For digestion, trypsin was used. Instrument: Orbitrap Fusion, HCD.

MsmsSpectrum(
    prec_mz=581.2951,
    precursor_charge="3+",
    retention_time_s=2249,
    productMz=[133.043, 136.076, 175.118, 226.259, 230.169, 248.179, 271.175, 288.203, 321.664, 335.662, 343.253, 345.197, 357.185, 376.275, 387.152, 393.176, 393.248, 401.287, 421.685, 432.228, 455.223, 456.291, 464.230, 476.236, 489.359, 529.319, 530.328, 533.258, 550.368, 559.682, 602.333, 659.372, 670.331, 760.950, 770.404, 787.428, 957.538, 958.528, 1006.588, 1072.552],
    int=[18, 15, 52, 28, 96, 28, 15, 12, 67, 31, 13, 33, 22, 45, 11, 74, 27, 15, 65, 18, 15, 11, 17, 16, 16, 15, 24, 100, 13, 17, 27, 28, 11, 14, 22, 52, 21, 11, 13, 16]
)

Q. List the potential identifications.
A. (+229.16)-DMGHDGIQEEILR [99%]

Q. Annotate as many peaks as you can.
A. 175.118 y1, 230.169 whole tag, 271.175 y2-NH3, 288.203 y2, 335.662 b4^2, 345.197 b1, 387.152 QEE internal, 393.176 b5^2, 401.287 y3, 421.685 b6^2, 476.236 b2, 530.328 y4, 533.258 b3, 659.372 y5, 770.404 y6-NH3, 787.428 y6, 957.538 y8, 1072.552 y9

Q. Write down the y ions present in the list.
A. y1, y2, y3, y4, y5, y6, y8 and y9.

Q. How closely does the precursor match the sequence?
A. Against the calculated m/z of 581.2962, the error is -1.9 ppm.